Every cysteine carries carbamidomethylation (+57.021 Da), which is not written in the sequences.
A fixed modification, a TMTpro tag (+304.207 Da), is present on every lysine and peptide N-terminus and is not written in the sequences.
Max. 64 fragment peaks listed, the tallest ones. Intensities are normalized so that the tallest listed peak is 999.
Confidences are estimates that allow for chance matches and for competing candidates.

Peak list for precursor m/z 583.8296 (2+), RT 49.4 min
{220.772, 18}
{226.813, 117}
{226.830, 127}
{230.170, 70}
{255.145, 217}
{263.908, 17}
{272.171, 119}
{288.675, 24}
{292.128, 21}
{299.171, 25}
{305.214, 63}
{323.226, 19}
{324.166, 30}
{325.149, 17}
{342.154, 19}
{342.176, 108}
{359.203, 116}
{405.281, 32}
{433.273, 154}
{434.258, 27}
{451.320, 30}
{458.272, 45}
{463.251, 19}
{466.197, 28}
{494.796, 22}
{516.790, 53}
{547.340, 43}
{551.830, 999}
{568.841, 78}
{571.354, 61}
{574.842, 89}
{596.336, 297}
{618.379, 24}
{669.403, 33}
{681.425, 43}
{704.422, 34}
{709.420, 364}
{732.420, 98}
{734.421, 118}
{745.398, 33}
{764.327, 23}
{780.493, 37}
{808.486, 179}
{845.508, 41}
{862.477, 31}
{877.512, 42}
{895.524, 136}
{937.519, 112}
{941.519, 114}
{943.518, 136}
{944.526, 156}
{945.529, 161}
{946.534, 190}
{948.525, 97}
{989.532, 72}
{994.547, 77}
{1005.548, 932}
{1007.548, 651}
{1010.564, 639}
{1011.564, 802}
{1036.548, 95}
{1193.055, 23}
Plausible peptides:
  ELANLM(+15.99)R: 90%
Calculated monoisotopic mass: 1165.6450 Da | Precursor mass error: -0.3 ppm | Bond coverage: 5 of 6 | From protein: Glycine cleavage system H protein (gcvH, A0A1Z3NBC6) | Measured neutral mass: 1165.645 Da
Assignments: 305.214 [tag ion] | 434.258 [b1] | 547.340 [b2] | 551.830 [precursor-64(2+)] | 618.379 [b3] | 669.403 [y6-64] | 704.422 [a4] | 732.420 [b4] | 845.508 [b5]
Probably co-isolated: QYLVSPR, charge 2, m/z 583.85; its peaks: 272.171 [y2] | 359.203 [y3] | 458.272 [y4] | 571.354 [y5] | 596.336 [b2] | 709.420 [b3] | 734.421 [y6] | 808.486 [b4] | 895.524 [b5]

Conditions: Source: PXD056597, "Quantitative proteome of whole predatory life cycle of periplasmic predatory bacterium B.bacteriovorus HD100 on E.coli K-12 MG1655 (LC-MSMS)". The sample was obtained from Bdellovibrio bacteriovorus HD100. Conditions of this sample: strain: HD100 and K-12 MG1655; material: cell pellet; genotype: wild type; medium: Ca/HEPES buffer. Protease used: trypsin. Source instrument: Orbitrap Fusion Lumos.